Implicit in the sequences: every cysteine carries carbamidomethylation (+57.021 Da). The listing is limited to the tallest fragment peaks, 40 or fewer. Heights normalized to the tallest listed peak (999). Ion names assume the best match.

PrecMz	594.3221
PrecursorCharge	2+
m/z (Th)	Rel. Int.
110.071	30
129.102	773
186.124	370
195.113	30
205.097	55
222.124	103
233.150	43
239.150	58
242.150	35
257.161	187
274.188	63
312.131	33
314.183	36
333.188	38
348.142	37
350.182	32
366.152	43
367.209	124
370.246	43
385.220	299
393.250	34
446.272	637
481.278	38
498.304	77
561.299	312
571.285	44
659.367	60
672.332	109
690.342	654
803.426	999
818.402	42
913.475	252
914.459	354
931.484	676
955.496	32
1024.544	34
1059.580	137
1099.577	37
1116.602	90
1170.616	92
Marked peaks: 233.15 [y2 +TL], 446.27 [y4 +GR], 561.30 [y5 +D], 690.34 [y6 +E], 803.43 [y7 +L], 931.48 [y8 +Q], 1059.58 [y9 +K], 1116.60 [y10 +G], 257.16 [b3 +AGK], 385.22 [b4 +Q], 498.30 [b5 +L], 955.50 [b9], 672.33 [y6-H2O], 913.48 [y8-H2O], 914.46 [y8-NH3], 1099.58 [y10-NH3], 239.15 [b3-H2O], 367.21 [b4-H2O], 481.28 [b5-NH3], 186.12 [GK internal], 242.15 [QL internal], 314.18 [GKQ internal], 370.25 [KQL internal]
Putative IDs: {"AGKQLEDGRTL": "confident"}
Modified residues: none
Molecular formula: C49H86N16O18
Calculated mass: 1186.6306 Da
Observed mass: 1186.630 Da

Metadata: The sample originates from Caenorhabditis elegans. The sample: strain: syp-4::ha(ie29); gfp::cosa-1(meIs8); genotype: HA-tagged SYP-4, GFP-tagged COSA-1; material: meiotic nuclei from germline; time: young adult (48 hours after L1); medium: peptone-enriched nematode growth medium with E. coli OP50; treatment: bait: anti-HA antibody (SYP-4::HA); extract: anti-HA immunoprecipitation, in-gel digestion. Digestion was done with chymotrypsin.